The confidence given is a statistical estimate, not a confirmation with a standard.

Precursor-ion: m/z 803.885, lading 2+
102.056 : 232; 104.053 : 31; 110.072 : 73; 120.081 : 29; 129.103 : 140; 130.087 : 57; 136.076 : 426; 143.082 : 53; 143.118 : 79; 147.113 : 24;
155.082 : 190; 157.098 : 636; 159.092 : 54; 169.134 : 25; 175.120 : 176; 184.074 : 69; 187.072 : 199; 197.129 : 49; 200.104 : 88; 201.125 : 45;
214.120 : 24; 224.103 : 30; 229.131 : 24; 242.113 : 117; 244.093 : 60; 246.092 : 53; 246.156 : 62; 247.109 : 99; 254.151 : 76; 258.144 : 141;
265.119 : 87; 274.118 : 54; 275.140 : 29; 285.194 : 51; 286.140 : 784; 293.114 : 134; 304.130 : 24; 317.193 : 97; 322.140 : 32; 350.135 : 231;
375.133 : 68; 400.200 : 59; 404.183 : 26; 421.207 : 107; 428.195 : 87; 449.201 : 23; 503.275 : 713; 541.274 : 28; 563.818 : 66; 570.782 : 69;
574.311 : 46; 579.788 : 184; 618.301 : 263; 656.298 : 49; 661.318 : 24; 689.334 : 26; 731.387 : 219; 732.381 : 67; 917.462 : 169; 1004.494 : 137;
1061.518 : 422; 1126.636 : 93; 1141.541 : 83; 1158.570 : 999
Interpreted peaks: 102.056 (imm(E)); 129.103 (a2); 136.076 (imm(Y)); 143.082 (AA internal); 155.082 (PG internal); 157.098 (b2); 159.092 (imm(W)); 175.120 (y1); 187.072 (GE internal); 224.103 (PGS-H2O internal); 229.131 (y2-NH3); 242.113 (PGS internal); 246.156 (y2); 258.144 (a3); 265.119 (EY-CO internal); 274.118 (SW internal); 286.140 (b3); 293.114 (EY internal); 317.193 (y3); 350.135 (GEY internal); 421.207 (a4); 428.195 (PGSW internal); 449.201 (b4); 503.275 (y4); 541.274 (PGSWL internal); 570.782 (y10-H2O++); 579.788 (y10++); 618.301 (y5); 661.318 (y11++); 731.387 (y6); 917.462 (y7); 1004.494 (y8); 1061.518 (y9); 1141.541 (y10-NH3); 1158.570 (y10)
Match: VGEYPGSWLDWAAR
Match confidence: 99%
Close rivals: n/a
PTMs: none
Chemical formula: C75H103N19O21
Bonds covered: 12 of 13
Protein match: Rhodanese domain-containing protein (NCU05279, Q7S8K6)
Position in protein: 202-215
Protein's organism: Neurospora crassa

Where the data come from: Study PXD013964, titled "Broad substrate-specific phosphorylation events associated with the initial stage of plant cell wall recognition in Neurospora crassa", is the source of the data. The biological source of the sample is Neurospora crassa. Recorded for this sample: strain: FGSC 2489; genotype: wild type; medium: Vogel's salts, pre-grown on 2% sucrose; treatment: D-xylose; dose: 2 mM; time: 2 minute. Protein digestion was performed with trypsin. What were the spectra measured on? Q Exactive.